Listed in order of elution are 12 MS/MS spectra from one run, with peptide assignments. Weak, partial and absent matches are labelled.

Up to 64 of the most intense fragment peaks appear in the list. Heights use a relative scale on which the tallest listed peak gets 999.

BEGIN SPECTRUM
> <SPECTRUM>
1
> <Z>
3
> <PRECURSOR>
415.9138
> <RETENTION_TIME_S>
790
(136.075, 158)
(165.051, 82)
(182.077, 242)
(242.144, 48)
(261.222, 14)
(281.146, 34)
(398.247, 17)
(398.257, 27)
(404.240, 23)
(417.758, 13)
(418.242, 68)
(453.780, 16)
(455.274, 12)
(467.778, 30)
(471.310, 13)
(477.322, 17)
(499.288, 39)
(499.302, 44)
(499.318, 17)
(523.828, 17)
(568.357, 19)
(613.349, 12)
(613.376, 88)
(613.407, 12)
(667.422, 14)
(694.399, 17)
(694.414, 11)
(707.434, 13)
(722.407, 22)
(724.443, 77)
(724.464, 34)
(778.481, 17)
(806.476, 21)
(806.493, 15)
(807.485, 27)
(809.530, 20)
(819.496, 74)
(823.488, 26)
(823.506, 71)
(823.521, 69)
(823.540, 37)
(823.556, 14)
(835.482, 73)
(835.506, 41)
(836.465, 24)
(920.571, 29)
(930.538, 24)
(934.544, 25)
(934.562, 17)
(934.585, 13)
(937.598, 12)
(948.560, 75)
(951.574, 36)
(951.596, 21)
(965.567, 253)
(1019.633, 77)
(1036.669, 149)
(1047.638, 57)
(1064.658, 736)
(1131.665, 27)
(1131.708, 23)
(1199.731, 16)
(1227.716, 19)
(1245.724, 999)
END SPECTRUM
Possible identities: unassigned

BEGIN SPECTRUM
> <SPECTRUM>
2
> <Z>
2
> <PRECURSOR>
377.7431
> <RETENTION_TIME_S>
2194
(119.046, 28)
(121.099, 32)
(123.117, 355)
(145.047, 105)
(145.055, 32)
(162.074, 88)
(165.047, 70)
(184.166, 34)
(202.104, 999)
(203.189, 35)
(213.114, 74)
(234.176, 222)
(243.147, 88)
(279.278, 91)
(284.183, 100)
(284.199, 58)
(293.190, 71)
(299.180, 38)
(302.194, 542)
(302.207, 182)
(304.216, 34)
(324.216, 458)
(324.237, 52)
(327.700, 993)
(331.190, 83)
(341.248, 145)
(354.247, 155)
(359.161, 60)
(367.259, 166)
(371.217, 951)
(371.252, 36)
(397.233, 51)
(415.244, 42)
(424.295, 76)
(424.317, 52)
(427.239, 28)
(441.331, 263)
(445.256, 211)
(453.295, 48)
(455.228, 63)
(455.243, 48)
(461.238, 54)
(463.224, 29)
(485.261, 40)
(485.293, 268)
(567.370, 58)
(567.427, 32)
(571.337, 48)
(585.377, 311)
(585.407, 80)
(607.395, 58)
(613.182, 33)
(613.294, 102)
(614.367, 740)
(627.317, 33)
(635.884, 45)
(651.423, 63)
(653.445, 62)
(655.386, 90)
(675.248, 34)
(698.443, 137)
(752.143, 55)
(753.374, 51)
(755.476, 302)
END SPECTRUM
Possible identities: no confident match

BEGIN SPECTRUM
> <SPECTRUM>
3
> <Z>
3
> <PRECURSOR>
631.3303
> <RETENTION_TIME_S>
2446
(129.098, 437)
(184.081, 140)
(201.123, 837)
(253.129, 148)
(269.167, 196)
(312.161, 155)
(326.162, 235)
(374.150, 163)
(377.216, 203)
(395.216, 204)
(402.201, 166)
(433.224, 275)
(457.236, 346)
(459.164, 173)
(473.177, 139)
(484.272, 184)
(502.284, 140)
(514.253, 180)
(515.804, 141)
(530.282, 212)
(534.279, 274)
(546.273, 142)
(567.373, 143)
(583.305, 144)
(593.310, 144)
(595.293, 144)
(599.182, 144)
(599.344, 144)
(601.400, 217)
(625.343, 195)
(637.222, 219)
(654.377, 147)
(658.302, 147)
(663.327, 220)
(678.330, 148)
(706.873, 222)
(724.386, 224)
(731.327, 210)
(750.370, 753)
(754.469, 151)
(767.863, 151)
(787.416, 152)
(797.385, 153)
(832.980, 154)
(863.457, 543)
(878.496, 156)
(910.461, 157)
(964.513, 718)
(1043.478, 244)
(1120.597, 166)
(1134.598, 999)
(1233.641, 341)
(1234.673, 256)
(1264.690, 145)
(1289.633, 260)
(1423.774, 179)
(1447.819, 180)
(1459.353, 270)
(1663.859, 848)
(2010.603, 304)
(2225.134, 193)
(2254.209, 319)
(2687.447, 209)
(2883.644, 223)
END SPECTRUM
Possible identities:
- DITDTLVAVTISEGAHHL (confidence 99%)
Theoretical neutral mass: 1890.9687 Da; Share of listed intensity explained: 41%; Bonds covered: 10 of 17; Residues whose order the peaks leave open: D1-I2, T3-D4, T5-L6, A8-V9, G14-H16, H17-L18
Fragment assignments: 269.17 is y2 +HL | 534.28 is y5 +GAH | 663.33 is y6 +E | 750.37 is y7 +S | 863.46 is y8 +I | 964.51 is y9 +T | 1134.60 is y11 +AV | 1233.64 is y12 +V | 1447.82 is y14 +TL | 724.39 is y14^2+ | 1663.86 is y16 +TD | 312.16 is b3-18 | 910.46 is b9-18 | 201.12 is a2 | 625.34 is precursor-18^3+

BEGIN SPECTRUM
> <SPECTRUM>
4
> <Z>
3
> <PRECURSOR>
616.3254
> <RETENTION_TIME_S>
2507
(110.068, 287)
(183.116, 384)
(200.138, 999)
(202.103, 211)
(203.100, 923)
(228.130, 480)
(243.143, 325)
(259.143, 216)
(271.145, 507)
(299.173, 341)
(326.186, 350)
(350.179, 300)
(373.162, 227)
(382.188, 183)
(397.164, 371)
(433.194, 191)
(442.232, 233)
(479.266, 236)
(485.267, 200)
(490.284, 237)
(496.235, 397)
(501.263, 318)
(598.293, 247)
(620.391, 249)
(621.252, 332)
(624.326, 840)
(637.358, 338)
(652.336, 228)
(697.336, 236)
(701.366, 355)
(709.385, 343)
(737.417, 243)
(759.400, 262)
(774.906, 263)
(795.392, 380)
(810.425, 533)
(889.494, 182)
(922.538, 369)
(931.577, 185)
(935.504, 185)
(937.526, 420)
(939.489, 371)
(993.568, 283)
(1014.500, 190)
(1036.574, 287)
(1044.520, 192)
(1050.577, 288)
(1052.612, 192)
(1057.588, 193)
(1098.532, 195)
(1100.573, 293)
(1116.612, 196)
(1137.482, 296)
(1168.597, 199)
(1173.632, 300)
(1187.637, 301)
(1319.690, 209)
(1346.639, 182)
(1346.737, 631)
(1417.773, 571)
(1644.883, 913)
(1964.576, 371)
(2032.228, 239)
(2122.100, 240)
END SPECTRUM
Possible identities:
- NLAFYWILKAGHMVPS (confidence 90%)
Theoretical neutral mass: 1845.9600 Da; Share of listed intensity explained: 29%; Bonds covered: 6 of 15; Residues whose order the peaks leave open: N1-L2, Y5-W6, L8-V14, P15-S16
Fragment assignments: 203.10 is y2 +PS | 939.49 is y9 | 1052.61 is y10 +I | 701.37 is y12^2+ +YW | 774.91 is y13^2+ +F | 810.43 is y14^2+ +A | 228.13 is b2 +NL | 299.17 is b3 +A | 795.39 is b6 +FYW | 1644.88 is b14 | 200.14 is a2 | 397.16 is internal AGHM

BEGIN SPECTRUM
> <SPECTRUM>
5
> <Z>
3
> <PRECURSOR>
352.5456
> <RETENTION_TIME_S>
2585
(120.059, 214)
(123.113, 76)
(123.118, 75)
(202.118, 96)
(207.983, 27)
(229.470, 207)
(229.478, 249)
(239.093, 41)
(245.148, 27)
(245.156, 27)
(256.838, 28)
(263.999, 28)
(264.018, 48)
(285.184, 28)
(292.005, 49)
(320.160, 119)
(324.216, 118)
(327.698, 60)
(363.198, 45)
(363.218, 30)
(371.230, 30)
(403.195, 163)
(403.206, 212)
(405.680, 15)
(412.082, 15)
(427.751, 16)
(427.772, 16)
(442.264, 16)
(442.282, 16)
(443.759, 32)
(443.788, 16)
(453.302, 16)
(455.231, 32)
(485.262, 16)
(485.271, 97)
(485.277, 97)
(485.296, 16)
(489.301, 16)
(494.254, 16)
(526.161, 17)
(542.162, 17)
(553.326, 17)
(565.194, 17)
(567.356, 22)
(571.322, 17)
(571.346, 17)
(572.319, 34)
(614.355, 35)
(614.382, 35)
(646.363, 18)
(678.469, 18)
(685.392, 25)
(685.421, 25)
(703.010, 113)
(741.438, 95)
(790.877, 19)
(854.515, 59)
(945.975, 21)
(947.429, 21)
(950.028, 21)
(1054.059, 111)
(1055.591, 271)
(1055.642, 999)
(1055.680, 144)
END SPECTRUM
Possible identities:
- GEKGIQKIPS-[Amidated] (confidence 30%)
- anything else (confidence 70%)
Fragment assignments: 202.12 is y2 +PS-[Amidated] | 571.35 is y5 +QKI | 485.27 is b5 | 741.44 is b7 +QK | 371.23 is b7^2+ | 854.52 is b8 +I | 427.75 is b8^2+ | 553.33 is y5-18

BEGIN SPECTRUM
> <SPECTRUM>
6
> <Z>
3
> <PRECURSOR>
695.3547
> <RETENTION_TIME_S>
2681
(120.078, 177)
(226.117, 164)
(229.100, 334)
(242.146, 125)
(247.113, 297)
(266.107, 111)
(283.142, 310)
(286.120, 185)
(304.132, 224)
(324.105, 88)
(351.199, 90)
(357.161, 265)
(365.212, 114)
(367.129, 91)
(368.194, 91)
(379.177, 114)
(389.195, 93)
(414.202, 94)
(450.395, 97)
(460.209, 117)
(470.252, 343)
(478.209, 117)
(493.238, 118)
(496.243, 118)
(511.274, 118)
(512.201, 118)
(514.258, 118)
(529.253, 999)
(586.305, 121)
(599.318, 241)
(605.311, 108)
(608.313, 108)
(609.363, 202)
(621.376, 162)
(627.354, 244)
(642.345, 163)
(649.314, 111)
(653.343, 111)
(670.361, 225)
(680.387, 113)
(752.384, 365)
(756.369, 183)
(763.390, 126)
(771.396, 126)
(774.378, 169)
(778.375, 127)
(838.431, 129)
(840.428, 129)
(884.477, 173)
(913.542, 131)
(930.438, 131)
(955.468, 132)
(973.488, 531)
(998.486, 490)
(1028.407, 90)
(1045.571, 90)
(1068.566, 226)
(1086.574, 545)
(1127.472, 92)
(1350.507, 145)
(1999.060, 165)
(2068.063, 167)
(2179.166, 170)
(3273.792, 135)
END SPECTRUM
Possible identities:
- MATPLLM[Oxidation]QALPMGALPQGPM (confidence 90%)
Theoretical neutral mass: 2083.0338 Da; Share of listed intensity explained: 55%; Bonds covered: 9 of 19; Residues whose order the peaks leave open: M1-T3, P4-L5, Q8-A9, P11-A14, P16-G18, P19-M20
Fragment assignments: 247.11 is y2 +PM | 529.25 is y5 +PQG | 642.35 is y6 +L | 998.49 is y10 | 304.13 is b3 +MAT | 514.26 is b5 +PL | 627.35 is b6 +L | 774.38 is b7 +M[Oxidation] | 973.49 is b9 +QA | 1086.57 is b10 +L | 229.10 is y2-18 | 286.12 is b3-18 | 609.36 is b6-18 | 756.37 is b7-18 | 955.47 is b9-18 | 1068.57 is b10-18 | 226.12 is internal PQ | 283.14 is internal PQG | 357.16 is internal PMGA | 470.25 is internal PMGAL | 599.32 is internal PLLM[Oxidation]Q | 670.36 is internal PLLM[Oxidation]QA

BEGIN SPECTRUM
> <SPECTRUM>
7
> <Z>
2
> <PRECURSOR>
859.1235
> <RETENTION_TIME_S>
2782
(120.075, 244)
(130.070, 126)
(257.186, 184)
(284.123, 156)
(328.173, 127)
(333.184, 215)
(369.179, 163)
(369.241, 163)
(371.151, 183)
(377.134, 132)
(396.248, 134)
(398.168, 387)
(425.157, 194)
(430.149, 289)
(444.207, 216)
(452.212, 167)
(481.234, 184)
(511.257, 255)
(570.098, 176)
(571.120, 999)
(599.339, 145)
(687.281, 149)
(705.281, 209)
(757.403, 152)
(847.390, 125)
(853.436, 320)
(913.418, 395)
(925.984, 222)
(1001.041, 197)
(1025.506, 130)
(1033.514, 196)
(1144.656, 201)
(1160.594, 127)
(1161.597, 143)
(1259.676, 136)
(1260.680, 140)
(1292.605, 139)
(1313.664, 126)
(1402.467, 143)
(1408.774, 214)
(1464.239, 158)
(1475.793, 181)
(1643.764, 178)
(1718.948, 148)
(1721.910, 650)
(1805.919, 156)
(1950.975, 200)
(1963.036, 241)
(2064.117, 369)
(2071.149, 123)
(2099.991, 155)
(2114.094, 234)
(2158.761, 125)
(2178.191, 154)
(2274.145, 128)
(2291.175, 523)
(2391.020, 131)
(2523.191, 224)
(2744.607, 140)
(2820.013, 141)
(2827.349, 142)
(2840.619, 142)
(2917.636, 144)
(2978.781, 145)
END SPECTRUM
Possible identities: no confident match

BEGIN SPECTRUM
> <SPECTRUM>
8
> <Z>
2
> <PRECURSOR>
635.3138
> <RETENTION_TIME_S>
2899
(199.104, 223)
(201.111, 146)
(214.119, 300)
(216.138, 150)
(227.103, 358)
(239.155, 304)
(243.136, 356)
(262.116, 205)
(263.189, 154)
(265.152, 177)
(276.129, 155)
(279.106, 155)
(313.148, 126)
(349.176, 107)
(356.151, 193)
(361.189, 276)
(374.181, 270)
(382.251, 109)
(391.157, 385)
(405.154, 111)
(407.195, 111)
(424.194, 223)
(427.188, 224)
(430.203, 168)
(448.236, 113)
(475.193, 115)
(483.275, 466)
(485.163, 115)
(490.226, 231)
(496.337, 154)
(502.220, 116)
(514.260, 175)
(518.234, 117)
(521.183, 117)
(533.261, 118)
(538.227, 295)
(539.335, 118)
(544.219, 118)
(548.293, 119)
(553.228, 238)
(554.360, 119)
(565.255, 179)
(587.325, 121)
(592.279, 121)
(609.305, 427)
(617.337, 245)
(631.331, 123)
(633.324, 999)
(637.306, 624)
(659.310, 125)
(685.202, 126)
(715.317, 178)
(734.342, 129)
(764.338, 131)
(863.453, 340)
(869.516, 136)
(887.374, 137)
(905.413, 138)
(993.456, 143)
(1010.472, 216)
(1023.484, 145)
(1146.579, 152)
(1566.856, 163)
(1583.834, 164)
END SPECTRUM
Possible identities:
- VNFEFPEFQL (confidence 90%)
Theoretical neutral mass: 1268.6077 Da; Share of listed intensity explained: 35%; Bonds covered: 6 of 9; Residues whose order the peaks leave open: V1-N2, E7-F8, Q9-L10
Fragment assignments: 633.32 is y5 | 214.12 is b2 +VN | 361.19 is b3 +F | 490.23 is b4 +E | 637.31 is b5 +F | 734.34 is b6 +P | 1010.47 is b8 +EF | 243.14 is y2-17 | 993.46 is b8-17 | 609.31 is a5 | 391.16 is internal NFE | 424.19 is internal FEF | 538.23 is internal NFEF

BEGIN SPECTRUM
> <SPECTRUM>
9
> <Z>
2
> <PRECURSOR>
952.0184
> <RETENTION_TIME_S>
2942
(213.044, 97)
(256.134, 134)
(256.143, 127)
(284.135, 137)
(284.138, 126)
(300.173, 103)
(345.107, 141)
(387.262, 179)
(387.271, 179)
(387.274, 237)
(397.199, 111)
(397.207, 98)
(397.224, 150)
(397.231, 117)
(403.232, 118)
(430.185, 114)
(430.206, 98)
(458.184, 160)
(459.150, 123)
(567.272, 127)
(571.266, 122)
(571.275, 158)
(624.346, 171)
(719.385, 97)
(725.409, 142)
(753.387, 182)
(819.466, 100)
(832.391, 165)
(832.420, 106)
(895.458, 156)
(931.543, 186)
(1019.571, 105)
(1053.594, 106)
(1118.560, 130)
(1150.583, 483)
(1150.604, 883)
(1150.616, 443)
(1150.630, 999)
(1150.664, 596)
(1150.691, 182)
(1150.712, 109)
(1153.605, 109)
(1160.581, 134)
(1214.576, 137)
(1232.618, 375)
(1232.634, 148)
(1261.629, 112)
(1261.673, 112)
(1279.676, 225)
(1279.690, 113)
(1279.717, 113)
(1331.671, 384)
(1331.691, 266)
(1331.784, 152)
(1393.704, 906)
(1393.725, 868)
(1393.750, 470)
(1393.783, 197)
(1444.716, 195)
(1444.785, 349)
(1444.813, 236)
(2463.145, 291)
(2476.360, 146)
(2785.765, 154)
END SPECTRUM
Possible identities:
- IPWLNEPSFVFADVIR (confidence 99%)
Theoretical neutral mass: 1902.0040 Da; Share of listed intensity explained: 23%; Bonds covered: 8 of 15; Residues whose order the peaks leave open: P2-W3, S8-F9, V10-D13, V14-R16
Fragment assignments: 387.27 is y3 +VIR | 819.47 is y7 | 1053.59 is y9 +SF | 1150.63 is y10 +P | 1279.68 is y11 +E | 1393.70 is y12 +N | 895.46 is y15^2+ +PWL | 397.22 is b3 +IPW | 624.35 is b5 +LN | 753.39 is b6 +E | 1261.67 is y11-18 | 832.42 is b7-18

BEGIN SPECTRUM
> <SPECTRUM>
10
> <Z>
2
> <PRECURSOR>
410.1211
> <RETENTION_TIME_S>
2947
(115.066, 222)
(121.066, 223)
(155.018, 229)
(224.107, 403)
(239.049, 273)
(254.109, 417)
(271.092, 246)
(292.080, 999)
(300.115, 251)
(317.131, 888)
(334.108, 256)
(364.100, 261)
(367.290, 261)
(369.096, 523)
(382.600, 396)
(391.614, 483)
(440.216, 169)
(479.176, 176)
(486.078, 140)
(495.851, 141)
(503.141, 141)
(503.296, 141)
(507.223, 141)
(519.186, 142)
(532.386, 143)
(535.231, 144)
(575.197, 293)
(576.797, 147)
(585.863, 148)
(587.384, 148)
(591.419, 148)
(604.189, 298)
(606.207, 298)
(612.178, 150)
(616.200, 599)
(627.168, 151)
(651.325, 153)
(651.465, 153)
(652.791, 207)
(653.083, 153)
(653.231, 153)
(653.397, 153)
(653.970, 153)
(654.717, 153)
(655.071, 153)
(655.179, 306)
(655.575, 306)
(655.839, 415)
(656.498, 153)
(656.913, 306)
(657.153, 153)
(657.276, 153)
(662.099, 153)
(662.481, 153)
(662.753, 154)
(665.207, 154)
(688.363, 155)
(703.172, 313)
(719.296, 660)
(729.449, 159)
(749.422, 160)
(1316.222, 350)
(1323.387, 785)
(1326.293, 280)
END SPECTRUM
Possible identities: not identified

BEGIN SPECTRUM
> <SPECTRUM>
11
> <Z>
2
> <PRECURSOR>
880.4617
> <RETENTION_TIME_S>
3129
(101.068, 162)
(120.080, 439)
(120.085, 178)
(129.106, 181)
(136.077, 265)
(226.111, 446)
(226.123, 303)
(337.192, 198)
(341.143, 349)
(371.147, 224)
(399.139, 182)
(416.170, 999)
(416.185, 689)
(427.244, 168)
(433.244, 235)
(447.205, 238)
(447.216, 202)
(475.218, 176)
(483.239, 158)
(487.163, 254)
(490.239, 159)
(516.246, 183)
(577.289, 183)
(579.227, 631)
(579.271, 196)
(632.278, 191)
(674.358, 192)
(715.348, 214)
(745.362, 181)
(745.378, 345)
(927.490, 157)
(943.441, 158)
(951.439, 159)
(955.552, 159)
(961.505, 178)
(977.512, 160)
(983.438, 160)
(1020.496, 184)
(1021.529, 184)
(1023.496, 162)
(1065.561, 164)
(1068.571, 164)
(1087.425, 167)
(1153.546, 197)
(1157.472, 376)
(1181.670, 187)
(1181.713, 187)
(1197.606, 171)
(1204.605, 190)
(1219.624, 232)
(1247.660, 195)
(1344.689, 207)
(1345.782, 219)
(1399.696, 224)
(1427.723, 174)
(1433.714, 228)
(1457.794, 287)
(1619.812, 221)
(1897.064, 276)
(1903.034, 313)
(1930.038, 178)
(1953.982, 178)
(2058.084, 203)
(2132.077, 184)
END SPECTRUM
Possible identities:
- APFMANIPLLLYPQDG (confidence 90%)
Theoretical neutral mass: 1758.9015 Da; Share of listed intensity explained: 28%; Bonds covered: 6 of 15; Residues whose order the peaks leave open: A1-M4, A5-N6, P8-L10, P13-G16
Fragment assignments: 416.19 is y4 | 579.23 is y5 +Y | 447.21 is b4 | 632.28 is b6 +AN | 745.38 is b7 +I | 1068.57 is b10 +PLL | 1181.67 is b11 +L | 1344.69 is b12 +Y | 399.14 is y4-17 | 1427.72 is y13-17 | 341.14 is internal PQD | 101.07 is immonium Q | 120.08 is immonium F | 136.08 is immonium Y

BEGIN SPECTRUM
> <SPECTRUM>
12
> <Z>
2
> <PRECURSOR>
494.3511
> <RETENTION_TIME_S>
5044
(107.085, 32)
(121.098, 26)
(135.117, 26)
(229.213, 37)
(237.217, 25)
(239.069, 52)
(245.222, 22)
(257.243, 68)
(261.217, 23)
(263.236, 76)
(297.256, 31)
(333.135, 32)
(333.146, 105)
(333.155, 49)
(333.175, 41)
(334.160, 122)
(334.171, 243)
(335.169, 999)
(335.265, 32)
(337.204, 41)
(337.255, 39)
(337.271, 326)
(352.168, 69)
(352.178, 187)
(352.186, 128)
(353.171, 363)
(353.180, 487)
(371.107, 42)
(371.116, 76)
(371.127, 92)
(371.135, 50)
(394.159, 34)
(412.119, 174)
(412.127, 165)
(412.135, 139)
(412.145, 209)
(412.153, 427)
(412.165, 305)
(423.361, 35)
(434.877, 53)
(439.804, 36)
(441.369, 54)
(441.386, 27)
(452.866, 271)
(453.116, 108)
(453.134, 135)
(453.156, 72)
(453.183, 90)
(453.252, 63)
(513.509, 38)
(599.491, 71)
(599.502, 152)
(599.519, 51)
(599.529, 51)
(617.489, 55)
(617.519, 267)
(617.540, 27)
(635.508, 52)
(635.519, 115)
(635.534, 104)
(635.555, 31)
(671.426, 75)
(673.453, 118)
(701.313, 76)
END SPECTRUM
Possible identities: no confident match

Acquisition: Sample organism: Homo sapiens. Conditions of this sample: run type: fraction series; strain: IHW09013; material: HLA-homozygous B lymphoblastoid cells; medium: RPMI with 15% fetal bovine serum and sodium pyruvate; extract: HLA-DQ-bound peptides (SPVL3 antibody affinity eluate); fraction: RP-HPLC fraction 28. Protease: none. Recorded on TripleTOF 5600.